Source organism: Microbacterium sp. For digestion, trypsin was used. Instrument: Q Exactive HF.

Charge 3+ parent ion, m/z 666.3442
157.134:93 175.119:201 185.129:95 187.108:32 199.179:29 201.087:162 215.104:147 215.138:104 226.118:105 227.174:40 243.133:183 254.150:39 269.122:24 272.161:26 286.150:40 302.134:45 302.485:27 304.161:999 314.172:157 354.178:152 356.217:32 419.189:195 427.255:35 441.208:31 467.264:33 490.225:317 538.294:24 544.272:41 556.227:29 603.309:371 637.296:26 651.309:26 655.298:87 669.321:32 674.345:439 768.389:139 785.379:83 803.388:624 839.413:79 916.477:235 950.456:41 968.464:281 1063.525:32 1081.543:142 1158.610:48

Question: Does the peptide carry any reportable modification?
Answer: Nope.

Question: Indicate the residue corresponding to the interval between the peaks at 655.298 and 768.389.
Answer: The gap is 113.091, which matches leucine or isoleucine (L/I), residue mass 113.084.

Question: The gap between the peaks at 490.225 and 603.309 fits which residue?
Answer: The residue matching the gap of 113.084 is leucine or isoleucine (L/I), residue mass 113.084.

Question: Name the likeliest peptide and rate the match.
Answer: VDSPQQIAELLEALADER
Posterior probability: 99%
Alternative assignments: none

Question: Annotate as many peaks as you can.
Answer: 157.134: int IA-CO; 175.119: y1+; 185.129: int IA; 187.108: a2+; 199.179: int LL-CO; 201.087: int AE; 215.104: b2+; 215.138: int EL-CO; 226.118: int PQ; 227.174: int LL; 243.133: int EL; 286.150: y2-H2O+; 302.134: b3+; 304.161: y2+; 314.172: int IAE; 354.178: int PQQ; 356.217: int ELL; 419.189: y3+; 427.255: int IAEL; 441.208: int SPQQ; 467.264: int PQQI; 490.225: y4+; 538.294: int PQQIA; 603.309: y5+; 637.296: b6-H2O+; 655.298: b6+; 674.345: y6+; 768.389: b7+; 785.379: y7-H2O+; 803.388: y7+; 916.477: y8+; 950.456: b9-H2O+; 968.464: b9+; 1081.543: b10+; 1158.610: y10+

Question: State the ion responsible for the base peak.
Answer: m/z 304.161: y2+, the last 2 residues (ER), charge 1+.